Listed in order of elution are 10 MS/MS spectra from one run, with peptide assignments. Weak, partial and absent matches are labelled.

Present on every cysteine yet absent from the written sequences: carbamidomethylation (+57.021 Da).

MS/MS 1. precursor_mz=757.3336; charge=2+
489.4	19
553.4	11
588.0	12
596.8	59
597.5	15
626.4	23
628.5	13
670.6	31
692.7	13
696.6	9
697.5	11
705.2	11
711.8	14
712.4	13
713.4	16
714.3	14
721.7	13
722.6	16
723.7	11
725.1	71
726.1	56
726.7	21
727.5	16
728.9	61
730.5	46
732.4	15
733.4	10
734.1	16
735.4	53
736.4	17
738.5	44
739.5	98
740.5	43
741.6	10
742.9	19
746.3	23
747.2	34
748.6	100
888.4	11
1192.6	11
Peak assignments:
489.4,y4
596.8,y10++
626.4,y5
670.6,y11++ or b12++
746.3,y6-NH3
748.6,p-H2O++
888.4,b8
1192.6,y10
Possible sequences: {"SSFPTCAHHGQER": "90%"}

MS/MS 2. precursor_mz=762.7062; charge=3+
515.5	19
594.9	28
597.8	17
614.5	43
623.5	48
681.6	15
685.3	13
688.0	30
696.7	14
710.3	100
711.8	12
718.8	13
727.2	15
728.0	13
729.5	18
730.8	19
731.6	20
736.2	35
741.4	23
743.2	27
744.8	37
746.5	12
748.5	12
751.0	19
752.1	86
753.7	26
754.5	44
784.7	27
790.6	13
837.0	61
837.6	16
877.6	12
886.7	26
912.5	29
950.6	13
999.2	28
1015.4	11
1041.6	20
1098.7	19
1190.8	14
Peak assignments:
515.5,b4
594.9,y11++
614.5,b5
623.5,y12++
688.0,y13++
752.1,y14++
784.7,b7
790.6,y7
837.0,y16++
886.7,y17++
912.5,b8
950.6,y18++
999.2,b19++
1041.6,b9
1098.7,b10
Possible sequences: {"ILCQVGLQEGPDGENSSLVDR": "90%"}

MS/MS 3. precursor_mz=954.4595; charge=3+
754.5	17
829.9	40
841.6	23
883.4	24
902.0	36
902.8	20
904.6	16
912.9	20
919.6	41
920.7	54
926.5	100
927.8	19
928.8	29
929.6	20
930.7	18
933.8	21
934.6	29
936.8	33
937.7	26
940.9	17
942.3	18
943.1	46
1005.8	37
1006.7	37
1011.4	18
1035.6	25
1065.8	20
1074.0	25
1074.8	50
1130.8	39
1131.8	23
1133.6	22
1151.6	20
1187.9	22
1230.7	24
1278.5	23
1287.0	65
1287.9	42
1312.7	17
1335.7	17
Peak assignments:
754.5,y6
841.6,y7
1005.8,y19++
1011.4,b19++
1035.6,y9
1074.0,y20++
1130.8,y21++
1230.7,y23++
1287.0,b24++
1312.7,y12
Possible sequences: {"NTWSILHTQGALVQGGYGHSSVYDDR": "90%"}

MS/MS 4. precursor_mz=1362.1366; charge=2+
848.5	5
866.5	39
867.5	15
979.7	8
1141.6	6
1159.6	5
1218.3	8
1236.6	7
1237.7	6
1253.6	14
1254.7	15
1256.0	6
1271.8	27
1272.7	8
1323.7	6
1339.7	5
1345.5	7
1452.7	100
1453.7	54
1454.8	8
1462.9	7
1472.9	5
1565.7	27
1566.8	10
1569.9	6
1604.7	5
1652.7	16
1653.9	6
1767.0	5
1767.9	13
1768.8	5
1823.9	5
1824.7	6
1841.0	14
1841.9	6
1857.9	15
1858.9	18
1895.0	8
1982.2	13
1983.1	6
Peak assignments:
848.5,y7-H2O
866.5,y7
867.5,y7 isotope
979.7,y8
1141.6,b12-NH3
1253.6,b13-H2O
1254.7,b13-NH3
1271.8,b13
1272.7,b13 isotope
1452.7,y12
1453.7,y12 isotope
1565.7,y13
1566.8,y13 isotope
1652.7,y14
1653.9,y14 isotope
1767.0,y15
1841.0,b18-NH3
1841.9,b18-NH3 isotope
1857.9,b18
1858.9,b18 isotope
1895.0,y17
Possible sequences: {"SEIANVQSGANSLPCSELPCDLSFK": "90%"}

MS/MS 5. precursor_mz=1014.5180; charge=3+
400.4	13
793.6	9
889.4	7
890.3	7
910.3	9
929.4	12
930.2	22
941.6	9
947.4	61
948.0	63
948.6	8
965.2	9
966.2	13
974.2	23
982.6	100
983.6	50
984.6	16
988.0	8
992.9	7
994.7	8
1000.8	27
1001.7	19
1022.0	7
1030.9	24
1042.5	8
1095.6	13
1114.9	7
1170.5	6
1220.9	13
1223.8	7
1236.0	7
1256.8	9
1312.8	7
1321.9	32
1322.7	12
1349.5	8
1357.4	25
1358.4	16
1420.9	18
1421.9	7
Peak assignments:
400.4,y4
910.3,b17++
929.4,b9
947.4,y27+++
965.2,b18-H2O++
974.2,b18++
982.6,y10
983.6,y10 isotope
1000.8,y19++
1030.9,b19++
1042.5,b10
1095.6,y11
1223.8,y12
1312.8,b25-H2O++
1321.9,b25++
1357.4,b26++
Possible sequences: {"TTPEGSELNIPHVVSWAQIPEEAGVAPGR": "90%"}

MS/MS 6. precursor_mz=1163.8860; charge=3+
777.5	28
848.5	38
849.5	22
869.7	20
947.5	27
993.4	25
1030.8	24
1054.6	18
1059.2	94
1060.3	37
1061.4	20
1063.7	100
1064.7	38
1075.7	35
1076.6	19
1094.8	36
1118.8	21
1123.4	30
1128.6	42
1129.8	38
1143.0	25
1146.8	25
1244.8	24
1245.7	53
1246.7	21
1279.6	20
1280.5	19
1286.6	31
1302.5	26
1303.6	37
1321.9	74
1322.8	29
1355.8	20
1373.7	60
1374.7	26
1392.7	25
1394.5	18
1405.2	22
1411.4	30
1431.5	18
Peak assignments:
777.5,y6
848.5,y7
849.5,y7 isotope
947.5,y8
1030.8,y18++
1059.2,y19++
1075.7,y9
1076.6,y9 isotope
1094.8,y20++
1123.4,b22++
1245.7,y11
1246.7,y11 isotope
1279.6,y23++
1302.5,b13
1321.9,b26++
1355.8,b14-H2O
1373.7,b14
1392.7,y12
1405.2,y25++
Possible sequences: {"DAGPNGVASYELQAGPEAQELFGLQVAEDQEEK": "90%"}

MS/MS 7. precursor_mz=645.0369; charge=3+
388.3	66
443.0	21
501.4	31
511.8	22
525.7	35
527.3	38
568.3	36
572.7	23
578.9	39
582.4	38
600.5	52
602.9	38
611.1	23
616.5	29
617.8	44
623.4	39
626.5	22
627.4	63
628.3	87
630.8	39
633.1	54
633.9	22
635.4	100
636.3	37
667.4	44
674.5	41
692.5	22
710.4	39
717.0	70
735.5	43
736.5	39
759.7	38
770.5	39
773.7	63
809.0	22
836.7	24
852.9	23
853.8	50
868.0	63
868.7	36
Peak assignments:
388.3,y4
501.4,y5
582.4,b12++
600.5,y6
611.1,b13++
667.4,b14++
717.0,b15++
770.5,y8
773.7,b16++
868.0,y18++
Possible sequences: {"VVPEGTEGPALLGLVLPSGK": "90%"}

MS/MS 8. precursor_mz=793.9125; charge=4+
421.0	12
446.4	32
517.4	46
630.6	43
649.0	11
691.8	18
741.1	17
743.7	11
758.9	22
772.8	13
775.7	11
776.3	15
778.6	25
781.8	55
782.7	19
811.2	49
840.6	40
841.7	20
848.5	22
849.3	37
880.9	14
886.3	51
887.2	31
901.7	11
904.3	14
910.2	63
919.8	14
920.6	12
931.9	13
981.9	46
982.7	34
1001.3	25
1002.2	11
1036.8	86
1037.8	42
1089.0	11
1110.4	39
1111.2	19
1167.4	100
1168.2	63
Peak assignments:
421.0,y8++
446.4,y4
517.4,y5
630.6,y6
743.7,y7
778.6,b20+++
811.2,b21+++
840.6,y8
841.7,y8 isotope
848.5,b22+++
886.3,b23+++
910.2,b24+++
919.8,b16++
1001.3,b17++
1036.8,b18++
1110.4,b19++
1167.4,b20++
Possible sequences: {"GILLQANSDKDMHDWLYAFNPLLAGTIR": "90%"}

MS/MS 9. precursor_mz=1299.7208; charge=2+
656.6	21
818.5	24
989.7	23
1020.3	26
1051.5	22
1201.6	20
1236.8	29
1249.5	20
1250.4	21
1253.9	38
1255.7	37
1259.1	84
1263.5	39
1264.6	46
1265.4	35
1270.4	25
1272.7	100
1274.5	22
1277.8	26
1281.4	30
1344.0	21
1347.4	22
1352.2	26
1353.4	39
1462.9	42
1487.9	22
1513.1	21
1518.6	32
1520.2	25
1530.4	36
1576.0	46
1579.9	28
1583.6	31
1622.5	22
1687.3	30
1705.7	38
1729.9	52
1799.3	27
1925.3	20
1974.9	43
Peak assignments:
656.6,y6
989.7,y9
1462.9,y13
1576.0,y14
Possible sequences: {"LVALQGQSLILECIAEGFPTPTIK": "60%"}

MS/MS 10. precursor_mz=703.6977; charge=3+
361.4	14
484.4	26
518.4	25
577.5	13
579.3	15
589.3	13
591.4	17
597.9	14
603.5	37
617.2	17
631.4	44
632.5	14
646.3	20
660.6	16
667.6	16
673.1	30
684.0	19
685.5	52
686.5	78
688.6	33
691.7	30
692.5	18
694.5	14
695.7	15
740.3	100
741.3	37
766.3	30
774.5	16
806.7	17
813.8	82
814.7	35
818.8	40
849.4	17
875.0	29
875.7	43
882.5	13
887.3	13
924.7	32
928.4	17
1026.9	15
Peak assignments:
361.4,y3
484.4,b5
603.5,y5
631.4,b6
632.5,b6 isotope
691.7,y13++
740.3,y14++
813.8,y15++
818.8,b16++
849.4,y16++
875.0,b17++
924.7,b18++
Possible sequences: {"ADILAFPSSGFTDLAEIVSR": "90%"}

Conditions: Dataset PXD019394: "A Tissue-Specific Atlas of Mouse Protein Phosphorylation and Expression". Source organism: Mus musculus. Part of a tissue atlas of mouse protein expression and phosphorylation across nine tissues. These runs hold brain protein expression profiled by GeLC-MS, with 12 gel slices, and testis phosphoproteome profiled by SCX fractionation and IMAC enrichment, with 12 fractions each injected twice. Tissue protein extracts separated by SDS-PAGE (65 µg), gel slices digested in-gel with trypsin; phosphopeptides enriched by SCX fractionation and IMAC; LC-MS/MS on LTQ-Velos-Orbitrap. Conditions of this sample: run type: fraction series; material: brain; extract: whole proteome, in-gel tryptic digest; fraction: 3. The proteins had been digested by trypsin. Peptide fragmentation: CID. Fragment m/z values are accurate only to about 0.5.